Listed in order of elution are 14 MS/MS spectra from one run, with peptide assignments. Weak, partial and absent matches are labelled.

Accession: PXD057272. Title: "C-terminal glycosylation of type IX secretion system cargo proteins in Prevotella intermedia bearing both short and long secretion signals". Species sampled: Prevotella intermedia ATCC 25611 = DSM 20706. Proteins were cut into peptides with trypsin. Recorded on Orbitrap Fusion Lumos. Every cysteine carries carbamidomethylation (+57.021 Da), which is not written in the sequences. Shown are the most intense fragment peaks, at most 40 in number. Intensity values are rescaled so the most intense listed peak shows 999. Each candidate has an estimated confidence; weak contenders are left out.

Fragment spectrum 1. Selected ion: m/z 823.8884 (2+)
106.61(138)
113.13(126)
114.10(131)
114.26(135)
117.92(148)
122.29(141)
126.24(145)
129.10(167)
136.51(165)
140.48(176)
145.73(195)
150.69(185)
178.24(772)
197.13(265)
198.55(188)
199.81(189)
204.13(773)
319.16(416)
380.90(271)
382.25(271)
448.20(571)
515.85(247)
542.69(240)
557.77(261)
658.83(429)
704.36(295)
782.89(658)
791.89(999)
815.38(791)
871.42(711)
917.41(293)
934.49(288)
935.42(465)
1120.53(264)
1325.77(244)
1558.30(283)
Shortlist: {"EGGSPVGKPM(ox)KDEN(deam)GK": "85%", "EGGSPVGKP(ox)MKDEN(deam)GK": "5%"}
Modified residues: oxidation on M10 and deamidation on N14 | Chemical formula: C67H111N19O27S | Measured neutral mass: 1645.762 Da
Identified fragments (best match):
| m/z | ion |
|---|---|
| 204.13 | y2 +GK |
| 319.16 | y3 +N(deam) |
| 448.20 | y4 +E |
| 935.42 | y8 |
| 1120.53 | y10 +GK |
| 658.83 | y12^2+ +PV |
| 129.10 | y1-H2O |
| 871.42 | y8-CH4SO |
| 917.41 | y8-H2O |
| 791.89 | p-CH4SO^2+ |
| 382.25 | int PVGK |

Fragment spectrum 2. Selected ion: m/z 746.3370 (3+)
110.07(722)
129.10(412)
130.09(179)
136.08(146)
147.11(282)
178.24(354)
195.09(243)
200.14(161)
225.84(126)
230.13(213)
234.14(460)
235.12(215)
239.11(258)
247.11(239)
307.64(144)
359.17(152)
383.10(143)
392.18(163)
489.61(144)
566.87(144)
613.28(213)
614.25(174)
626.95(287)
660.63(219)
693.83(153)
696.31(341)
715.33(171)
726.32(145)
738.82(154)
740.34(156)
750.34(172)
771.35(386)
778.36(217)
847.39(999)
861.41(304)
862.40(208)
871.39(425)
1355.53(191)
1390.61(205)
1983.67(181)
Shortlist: {"WATHGE(me)PSSTNAHPHYSESK": "40%"}
Measured neutral mass: 2235.989 Da
Identified fragments:
| m/z | ion |
|---|---|
| 147.11 | y1 +K |
| 234.14 | y2 +S |
| 613.28 | y5 +YSE |
| 750.34 | y6 +H |
| 847.39 | y7 +P |
| 771.35 | y14^2+ |
| 871.39 | y16^2+ +GE(me) |
| 626.95 | y17^3+ +H |
| 660.63 | y18^3+ +T |
| 359.17 | b3 +WAT |
| 696.31 | b6 +HGE(me) |
| 1390.61 | b13 |
| 129.10 | y1-H2O |
| 130.09 | y1-NH3 |
| 230.13 | a2 |
| 740.34 | p-H2O^3+ |
| 195.09 | int HG |
| 235.12 | int HP |
| 239.11 | int TH |
| 110.07 | imm. H |
| 136.08 | imm. Y |

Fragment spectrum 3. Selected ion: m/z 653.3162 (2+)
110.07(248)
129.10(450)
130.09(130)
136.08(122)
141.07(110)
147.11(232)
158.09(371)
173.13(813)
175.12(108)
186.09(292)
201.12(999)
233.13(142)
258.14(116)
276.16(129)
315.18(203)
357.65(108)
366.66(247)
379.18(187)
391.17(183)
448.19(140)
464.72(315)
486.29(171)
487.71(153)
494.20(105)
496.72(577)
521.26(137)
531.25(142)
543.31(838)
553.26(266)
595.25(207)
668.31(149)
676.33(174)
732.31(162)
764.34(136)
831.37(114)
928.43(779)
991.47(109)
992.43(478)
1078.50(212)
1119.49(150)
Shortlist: {"TVLPYHTN(deam)GM(ox)R": "99%"}
Modified residues: deamidation on N8 and oxidation on M10 | Chemical formula: C56H88N16O18S | Measured neutral mass: 1304.618 Da
Identified fragments:
| m/z | ion |
|---|---|
| 175.12 | y1 +R |
| 379.18 | y3 +GM(ox) |
| 494.20 | y4 +N(deam) |
| 595.25 | y5 +T |
| 732.31 | y6 +H |
| 366.66 | y6^2+ |
| 448.19 | y7^2+ +Y |
| 992.43 | y8 +P |
| 496.72 | y8^2+ |
| 553.26 | y9^2+ +L |
| 201.12 | b2 +TV |
| 158.09 | y1-NH3 |
| 315.18 | y3-CH4SO |
| 531.25 | y5-CH4SO |
| 668.31 | y6-CH4SO |
| 357.65 | y6-H2O^2+ |
| 831.37 | y7-CH4SO |
| 928.43 | y8-CH4SO |
| 464.72 | y8-CH4SO^2+ |
| 487.71 | y8-H2O^2+ |
| 521.26 | y9-CH4SO^2+ |
| 173.13 | a2 |
| 110.07 | imm. H |
| 136.08 | imm. Y |

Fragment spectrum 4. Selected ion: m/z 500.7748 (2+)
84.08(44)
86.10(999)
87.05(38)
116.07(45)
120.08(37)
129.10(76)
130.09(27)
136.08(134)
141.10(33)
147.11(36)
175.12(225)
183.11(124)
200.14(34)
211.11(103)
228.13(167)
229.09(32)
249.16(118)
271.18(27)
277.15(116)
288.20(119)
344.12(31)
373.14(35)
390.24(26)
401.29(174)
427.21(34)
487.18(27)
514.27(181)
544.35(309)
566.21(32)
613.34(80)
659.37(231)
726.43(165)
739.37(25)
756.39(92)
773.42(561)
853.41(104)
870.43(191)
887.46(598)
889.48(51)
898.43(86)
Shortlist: {"INNDE(me)LLR": "90%"}
Modified residues: methylation on E5 | Chemical formula: C42H73N13O15 | Measured neutral mass: 999.535 Da
Identified fragments:
| m/z | ion |
|---|---|
| 175.12 | y1 +R |
| 288.20 | y2 +L |
| 401.29 | y3 +L |
| 544.35 | y4 +E(me) |
| 659.37 | y5 +D |
| 773.42 | y6 +N |
| 887.46 | y7 +N |
| 228.13 | b2 +IN |
| 271.18 | y2-NH3 |
| 756.39 | y6-NH3 |
| 870.43 | y7-NH3 |
| 211.11 | b2-NH3 |
| 200.14 | a2 |
| 229.09 | int NN |
| 344.12 | int NND |
| 373.14 | int NDE(me) |
| 487.18 | int NNDE(me) |
| 86.10 | imm. L/I |
| 87.05 | imm. N |

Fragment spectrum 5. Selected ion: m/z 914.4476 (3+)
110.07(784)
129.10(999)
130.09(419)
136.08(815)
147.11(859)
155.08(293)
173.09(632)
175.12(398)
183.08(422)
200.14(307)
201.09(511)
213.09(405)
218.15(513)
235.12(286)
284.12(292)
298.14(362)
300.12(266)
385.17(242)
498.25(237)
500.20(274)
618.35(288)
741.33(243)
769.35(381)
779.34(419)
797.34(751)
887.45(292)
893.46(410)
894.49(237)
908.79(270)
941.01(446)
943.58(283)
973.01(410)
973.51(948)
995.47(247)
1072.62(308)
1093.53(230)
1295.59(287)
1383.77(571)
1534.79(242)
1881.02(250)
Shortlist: {"EATTDAAHPE(me)GISPDVELM(ox)RPYIAK": "35%"}
Measured neutral mass: 2740.321 Da
Identified fragments:
| m/z | ion |
|---|---|
| 147.11 | y1 +K |
| 218.15 | y2 +A |
| 894.49 | y7 |
| 618.35 | y10^2+ +VEL |
| 1534.79 | y13 +SPD |
| 973.01 | y17^2+ |
| 201.09 | b2 +EA |
| 797.34 | b8 |
| 129.10 | y1-H2O |
| 130.09 | y1-NH3 |
| 200.14 | y2-H2O |
| 943.58 | y8-CH4SO |
| 1072.62 | y9-CH4SO |
| 1383.77 | y12-CH4SO |
| 1881.02 | y17-CH4SO |
| 941.01 | y17-CH4SO^2+ |
| 183.08 | b2-H2O |
| 284.12 | b3-H2O |
| 385.17 | b4-H2O |
| 500.20 | b5-H2O |
| 779.34 | b8-H2O |
| 173.09 | a2 |
| 769.35 | a8 |
| 908.79 | p-NH3^3+ |
| 213.09 | int PD |
| 235.12 | int HP |
| 298.14 | int PE(me)G |
| 300.12 | int SPD |
| 498.25 | int PE(me)GIS |
| 110.07 | imm. H |
| 136.08 | imm. Y |
| 973.51 | y17^2+ 13C |

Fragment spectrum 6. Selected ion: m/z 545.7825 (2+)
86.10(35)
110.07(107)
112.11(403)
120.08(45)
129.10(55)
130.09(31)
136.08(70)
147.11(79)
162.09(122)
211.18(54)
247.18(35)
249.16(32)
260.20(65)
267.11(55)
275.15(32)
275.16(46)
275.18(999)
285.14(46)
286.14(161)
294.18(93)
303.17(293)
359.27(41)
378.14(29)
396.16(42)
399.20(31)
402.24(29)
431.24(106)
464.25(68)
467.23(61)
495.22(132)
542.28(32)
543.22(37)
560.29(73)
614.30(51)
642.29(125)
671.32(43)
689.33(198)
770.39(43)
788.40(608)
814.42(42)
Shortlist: {"(+26)-YLVEEHFK": "40%"}
Measured neutral mass: 1089.550 Da
Identified fragments:
| m/z | ion |
|---|---|
| 147.11 | y1 +K |
| 294.18 | y2 +F |
| 431.24 | y3 +H |
| 560.29 | y4 +E |
| 689.33 | y5 +E |
| 788.40 | y6 +V |
| 303.17 | b2 +(+26)-YL |
| 402.24 | b3 +V |
| 399.20 | b6^2+ +EEH |
| 129.10 | y1-H2O |
| 130.09 | y1-NH3 |
| 542.28 | y4-H2O |
| 671.32 | y5-H2O |
| 770.39 | y6-H2O |
| 162.09 | a1 |
| 275.18 | a2 |
| 267.11 | int EH |
| 285.14 | int HF |
| 378.14 | int EEH-H2O |
| 396.16 | int EEH |
| 495.22 | int VEEH |
| 543.22 | int EEHF |
| 86.10 | imm. L/I |
| 110.07 | imm. H |
| 120.08 | imm. F |
| 136.08 | imm. Y |

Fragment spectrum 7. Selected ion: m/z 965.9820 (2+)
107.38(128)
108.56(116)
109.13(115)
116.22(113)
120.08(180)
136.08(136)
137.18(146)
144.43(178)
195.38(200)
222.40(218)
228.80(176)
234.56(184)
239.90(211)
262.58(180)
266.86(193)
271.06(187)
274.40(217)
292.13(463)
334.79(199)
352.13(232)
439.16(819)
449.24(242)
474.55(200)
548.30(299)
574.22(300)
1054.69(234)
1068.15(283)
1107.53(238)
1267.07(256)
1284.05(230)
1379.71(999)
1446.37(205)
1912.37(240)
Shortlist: {"SGFM(ox)IPQYTAASIVSQSK": "90%"}
Modified residues: oxidation on M4 | Chemical formula: C85H135N21O28S | Measured neutral mass: 1929.949 Da
Identified fragments:
| m/z | ion |
|---|---|
| 449.24 | y4 |
| 548.30 | y5 +V |
| 1379.71 | y13 |
| 292.13 | b3 +SGF |
| 439.16 | b4 +M(ox) |
| 352.13 | int GFM(ox) |
| 120.08 | imm. F |
| 136.08 | imm. Y |

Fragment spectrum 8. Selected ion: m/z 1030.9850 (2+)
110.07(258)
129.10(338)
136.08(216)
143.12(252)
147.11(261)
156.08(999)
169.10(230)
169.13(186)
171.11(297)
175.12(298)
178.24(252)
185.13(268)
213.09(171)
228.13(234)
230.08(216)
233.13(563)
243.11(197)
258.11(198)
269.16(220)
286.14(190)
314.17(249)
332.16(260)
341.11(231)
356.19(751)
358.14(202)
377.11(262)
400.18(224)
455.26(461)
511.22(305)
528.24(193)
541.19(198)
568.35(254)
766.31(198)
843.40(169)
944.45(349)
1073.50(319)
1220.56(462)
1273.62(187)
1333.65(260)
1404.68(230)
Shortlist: {"AVDNQEALFETCDIVSLH": "99%"}
Modified residues: only the fixed ones | Chemical formula: C88H137N23O32S | Measured neutral mass: 2059.955 Da
Identified fragments:
| m/z | ion |
|---|---|
| 156.08 | y1 +H |
| 269.16 | y2 +L |
| 356.19 | y3 +S |
| 455.26 | y4 +V |
| 568.35 | y5 +I |
| 843.40 | y7 +CD |
| 944.45 | y8 +T |
| 1073.50 | y9 +E |
| 1220.56 | y10 +F |
| 1333.65 | y11 +L |
| 1404.68 | y12 +A |
| 171.11 | b2 +AV |
| 286.14 | b3 +D |
| 400.18 | b4 +N |
| 528.24 | b5 +Q |
| 511.22 | b5-NH3 |
| 143.12 | a2 |
| 185.13 | int AL |
| 230.08 | int DN |
| 243.11 | int NQ |
| 258.11 | int QE |
| 314.17 | int EAL |
| 358.14 | int DNQ |
| 377.11 | int TCD |
| 110.07 | imm. H |

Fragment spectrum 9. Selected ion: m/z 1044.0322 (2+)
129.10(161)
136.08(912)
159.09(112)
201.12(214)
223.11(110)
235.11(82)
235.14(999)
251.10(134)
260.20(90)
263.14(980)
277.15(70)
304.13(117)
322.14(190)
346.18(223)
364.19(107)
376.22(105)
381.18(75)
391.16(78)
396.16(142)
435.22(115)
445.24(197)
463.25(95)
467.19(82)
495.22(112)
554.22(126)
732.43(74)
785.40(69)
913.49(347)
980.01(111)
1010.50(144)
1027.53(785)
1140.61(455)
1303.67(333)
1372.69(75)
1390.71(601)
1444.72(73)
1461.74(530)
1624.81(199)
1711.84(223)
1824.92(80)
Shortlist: {"YVLSYASYINKD(-h2o)AAGGWVK": "75%"}
Measured neutral mass: 2086.050 Da
Identified fragments:
| m/z | ion |
|---|---|
| 785.40 | y8 |
| 913.49 | y9 +K |
| 1027.53 | y10 +N |
| 1140.61 | y11 +I |
| 1303.67 | y12 +Y |
| 1390.71 | y13 +S |
| 1461.74 | y14 +A |
| 1624.81 | y15 +Y |
| 1711.84 | y16 +S |
| 1824.92 | y17 +L |
| 263.14 | b2 +YV |
| 376.22 | b3 +L |
| 463.25 | b4 +S |
| 129.10 | y1-H2O |
| 1010.50 | y10-NH3 |
| 1372.69 | y13-H2O |
| 1444.72 | y14-NH3 |
| 445.24 | b4-H2O |
| 235.14 | a2 |
| 201.12 | int LS |
| 223.11 | int SY-CO |
| 235.11 | int YA |
| 251.10 | int SY |
| 277.15 | int YI |
| 304.13 | int SYA-H2O |
| 322.14 | int SYA |
| 346.18 | int LSY-H2O |
| 364.19 | int LSY |
| 435.22 | int LSYA |
| 136.08 | imm. Y |
| 159.09 | imm. W |

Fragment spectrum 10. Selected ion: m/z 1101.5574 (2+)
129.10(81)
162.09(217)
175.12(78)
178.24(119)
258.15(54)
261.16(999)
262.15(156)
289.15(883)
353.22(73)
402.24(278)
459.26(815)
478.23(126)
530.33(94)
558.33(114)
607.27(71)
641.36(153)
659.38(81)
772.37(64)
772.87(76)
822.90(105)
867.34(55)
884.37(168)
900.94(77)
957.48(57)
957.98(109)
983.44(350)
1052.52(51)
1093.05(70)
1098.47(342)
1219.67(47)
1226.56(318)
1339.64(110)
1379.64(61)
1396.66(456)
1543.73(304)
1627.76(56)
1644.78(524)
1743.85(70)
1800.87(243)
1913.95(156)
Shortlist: {"(+26)-VYLGVTFGLKDVNYESESR": "85%"}
Modified residues: an acetaldehyde adduct on the N-terminus | Measured neutral mass: 2201.100 Da
Identified fragments:
| m/z | ion |
|---|---|
| 175.12 | y1 +R |
| 262.15 | y2 +S |
| 478.23 | y4 +SE |
| 607.27 | y5 +E |
| 884.37 | y7 +NY |
| 983.44 | y8 +V |
| 1098.47 | y9 +D |
| 1226.56 | y10 +K |
| 1339.64 | y11 +L |
| 1396.66 | y12 +G |
| 1543.73 | y13 +F |
| 772.37 | y13^2+ |
| 1644.78 | y14 +T |
| 822.90 | y14^2+ |
| 1743.85 | y15 +V |
| 1800.87 | y16 +G |
| 900.94 | y16^2+ |
| 1913.95 | y17 +L |
| 957.48 | y17^2+ |
| 289.15 | b2 +(+26)-VY |
| 402.24 | b3 +L |
| 459.26 | b4 +G |
| 558.33 | b5 +V |
| 659.38 | b6 +T |
| 1219.67 | b11 |
| 867.34 | y7-NH3 |
| 1379.64 | y12-NH3 |
| 1627.76 | y14-NH3 |
| 641.36 | b6-H2O |
| 261.16 | a2 |
| 530.33 | a5 |
| 1093.05 | p-NH3^2+ |
| 258.15 | int GVT |
| 772.87 | y13^2+ 13C |
| 957.98 | y17^2+ 13C |

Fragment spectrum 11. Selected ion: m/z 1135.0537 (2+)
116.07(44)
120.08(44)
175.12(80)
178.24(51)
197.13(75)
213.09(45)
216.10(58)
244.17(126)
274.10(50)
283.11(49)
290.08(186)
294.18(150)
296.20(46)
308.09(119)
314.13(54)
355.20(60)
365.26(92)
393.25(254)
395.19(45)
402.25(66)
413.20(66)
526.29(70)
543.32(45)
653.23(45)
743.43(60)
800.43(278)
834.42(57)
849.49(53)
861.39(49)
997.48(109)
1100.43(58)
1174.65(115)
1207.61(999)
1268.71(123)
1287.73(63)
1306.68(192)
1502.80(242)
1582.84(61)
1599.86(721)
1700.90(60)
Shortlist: {"GSM(diox)FNTPPVVPIYTAMENLR": "85%"}
Modified residues: dioxidation on M3 | Chemical formula: C100H157N25O31S2 | Measured neutral mass: 2268.093 Da
Identified fragments:
| m/z | ion |
|---|---|
| 175.12 | y1 +R |
| 402.25 | y3 +NL |
| 834.42 | y7 |
| 997.48 | y8 +Y |
| 1207.61 | y10 +PI |
| 1306.68 | y11 +V |
| 1502.80 | y13 +PV |
| 1599.86 | y14 +P |
| 800.43 | y14^2+ |
| 1700.90 | y15 +T |
| 308.09 | b3 +GSM(diox) |
| 1582.84 | y14-NH3 |
| 290.08 | b3-H2O |
| 653.23 | b6-NH3 |
| 197.13 | int PV |
| 216.10 | int NT |
| 294.18 | int PPV |
| 296.20 | int PVV |
| 393.25 | int PPVV |
| 120.08 | imm. F |

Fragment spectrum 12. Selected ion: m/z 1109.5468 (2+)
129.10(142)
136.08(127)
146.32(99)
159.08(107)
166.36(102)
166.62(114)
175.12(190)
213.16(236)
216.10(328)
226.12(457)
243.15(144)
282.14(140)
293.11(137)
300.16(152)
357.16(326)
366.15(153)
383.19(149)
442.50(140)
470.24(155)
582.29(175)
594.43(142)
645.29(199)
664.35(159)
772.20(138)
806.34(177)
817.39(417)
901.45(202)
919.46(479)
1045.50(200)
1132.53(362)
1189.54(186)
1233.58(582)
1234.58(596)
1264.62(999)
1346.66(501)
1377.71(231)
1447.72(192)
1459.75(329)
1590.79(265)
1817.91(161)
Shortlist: {"LEGTPQMLITSLDFSSYTGR picked at isotope +2": "80%", "LEGTPQ(deam)MLITSLDFSSYTGR picked at isotope +1": "10%"}
Measured neutral mass: 2217.079 Da (M+2 peak)
Identified fragments (best match):
| m/z | ion |
|---|---|
| 175.12 | y1 +R |
| 817.39 | y7 |
| 1045.50 | y9 +LD |
| 1132.53 | y10 +S |
| 1233.58 | y11 +T |
| 1346.66 | y12 +I |
| 1459.75 | y13 +L |
| 1590.79 | y14 +M |
| 300.16 | b3 +LEG |
| 282.14 | b3-H2O |
| 383.19 | b4-H2O |
| 357.16 | int PQM |
| 470.24 | int PQML |
| 136.08 | imm. Y |
| 1234.58 | y11 13C |

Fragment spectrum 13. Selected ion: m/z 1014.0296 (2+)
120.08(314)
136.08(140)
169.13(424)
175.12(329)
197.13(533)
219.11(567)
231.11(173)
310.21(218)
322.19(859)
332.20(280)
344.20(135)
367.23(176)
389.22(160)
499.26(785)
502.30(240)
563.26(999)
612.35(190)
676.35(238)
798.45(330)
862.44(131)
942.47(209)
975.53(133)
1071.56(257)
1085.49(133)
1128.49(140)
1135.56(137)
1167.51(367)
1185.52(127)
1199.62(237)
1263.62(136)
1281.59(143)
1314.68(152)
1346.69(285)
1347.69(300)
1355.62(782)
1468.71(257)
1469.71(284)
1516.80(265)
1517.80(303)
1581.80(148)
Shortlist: {"AFLIGLFQ(deam)CLSVIPGM(ox)SR picked at isotope +1": "65%", "AFLIGLFQCLSVIP(ox)GMSR picked at isotope +2": "10%", "AFLIGLFQCLSVIPGM(ox)SR picked at isotope +2": "10%"}
Measured neutral mass: 2026.045 Da (M+1 peak)
Identified fragments (best match):
| m/z | ion |
|---|---|
| 175.12 | y1 +R |
| 563.26 | y5 |
| 676.35 | y6 +I |
| 862.44 | y8 +SV |
| 975.53 | y9 +L |
| 1135.56 | y10 +C |
| 219.11 | b2 +AF |
| 332.20 | b3 +L |
| 502.30 | b5 +IG |
| 499.26 | y5-CH4SO |
| 612.35 | y6-CH4SO |
| 798.45 | y8-CH4SO |
| 1071.56 | y10-CH4SO |
| 310.21 | int VIP |
| 367.23 | int VIPG |
| 120.08 | imm. F |

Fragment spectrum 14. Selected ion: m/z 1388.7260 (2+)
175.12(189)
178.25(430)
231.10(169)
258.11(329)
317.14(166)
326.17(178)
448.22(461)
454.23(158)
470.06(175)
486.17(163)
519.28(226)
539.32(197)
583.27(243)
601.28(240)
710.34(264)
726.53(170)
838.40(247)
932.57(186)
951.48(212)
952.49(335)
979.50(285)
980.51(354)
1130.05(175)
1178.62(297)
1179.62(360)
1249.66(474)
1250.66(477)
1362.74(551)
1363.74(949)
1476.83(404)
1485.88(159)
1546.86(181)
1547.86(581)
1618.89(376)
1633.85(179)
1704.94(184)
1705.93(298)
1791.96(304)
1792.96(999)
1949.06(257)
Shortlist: {"GAEITEINGVSSAAIIANLLQ(deam)YVSGER": "45%", "GAEITEINGVSSAAIIAN(deam)LLQYVSGER": "25%"}
Measured neutral mass: 2775.437 Da
Identified fragments (best match):
| m/z | ion |
|---|---|
| 175.12 | y1 +R |
| 448.22 | y4 +SGE |
| 710.34 | y6 +YV |
| 952.49 | y8 +LQ(deam) |
| 1179.62 | y10 +NL |
| 1250.66 | y11 +A |
| 1363.74 | y12 +I |
| 1476.83 | y13 +I |
| 1547.86 | y14 +A |
| 1618.89 | y15 +A |
| 1705.93 | y16 +S |
| 1792.96 | y17 +S |
| 1949.06 | y19 +GV |
| 258.11 | b3 +GAE |
| 601.28 | b6 +ITE |
| 454.23 | b5-H2O |
| 583.27 | b6-H2O |